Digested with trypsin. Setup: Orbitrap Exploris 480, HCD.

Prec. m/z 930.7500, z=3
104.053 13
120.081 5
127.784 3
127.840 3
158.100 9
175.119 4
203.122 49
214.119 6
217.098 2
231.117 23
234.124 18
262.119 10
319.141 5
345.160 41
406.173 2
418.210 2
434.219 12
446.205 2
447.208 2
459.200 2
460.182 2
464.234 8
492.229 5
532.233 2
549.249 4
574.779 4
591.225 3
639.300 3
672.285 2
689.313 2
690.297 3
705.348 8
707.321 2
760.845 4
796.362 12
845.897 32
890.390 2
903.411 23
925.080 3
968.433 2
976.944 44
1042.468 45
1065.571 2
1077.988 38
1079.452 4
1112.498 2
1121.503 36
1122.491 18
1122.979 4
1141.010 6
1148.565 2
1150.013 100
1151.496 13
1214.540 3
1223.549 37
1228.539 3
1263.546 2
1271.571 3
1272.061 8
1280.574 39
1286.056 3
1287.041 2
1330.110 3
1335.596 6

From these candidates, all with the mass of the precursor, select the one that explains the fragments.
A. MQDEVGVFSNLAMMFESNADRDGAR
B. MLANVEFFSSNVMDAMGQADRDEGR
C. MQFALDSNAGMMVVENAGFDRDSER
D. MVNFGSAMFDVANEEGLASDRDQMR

Best fit: D
A count of matched b and y ions gives 3 for A, 2 for B, 2 for C and 22 for D.

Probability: 0.99
Fragment assignments: 175.119 [y1] | 434.219 [y3] | 705.348 [y5] | 574.779 [y10++] | 639.300 [y11++] | 760.845 [y13++] | 796.362 [y14++] | 845.897 [y15++] | 903.411 [y16++] | 976.944 [y17++] | 1042.468 [y18++] | 1077.988 [y19++] | 1150.013 [y21++] | 1223.549 [y22++] | 1280.574 [y23++] | 1330.110 [y24++] | 231.117 [b2] | 345.160 [b3] | 492.229 [b4] | 549.249 [b5] | 707.321 [b7] | 1121.503 [b21++] | 890.390 [y7-NH3] | 968.433 [y17-NH3++] | 1141.010 [y21-H2O++] | 1214.540 [y22-H2O++] | 1271.571 [y23-H2O++] | 1272.061 [y23-NH3++] | 689.313 [b7-H2O] | 690.297 [b7-NH3] | 1112.498 [b21-H2O++] | 203.122 [a2] | 464.234 [a4] | 925.080 [precursor-NH3+++] | 214.119 [internal VN] | 234.124 [internal NF-CO] | 262.119 [internal NF] | 319.141 [internal NFG] | 406.173 [internal NFGS] | 418.210 [internal VNFG] | 104.053 [M immonium] | 120.081 [F immonium]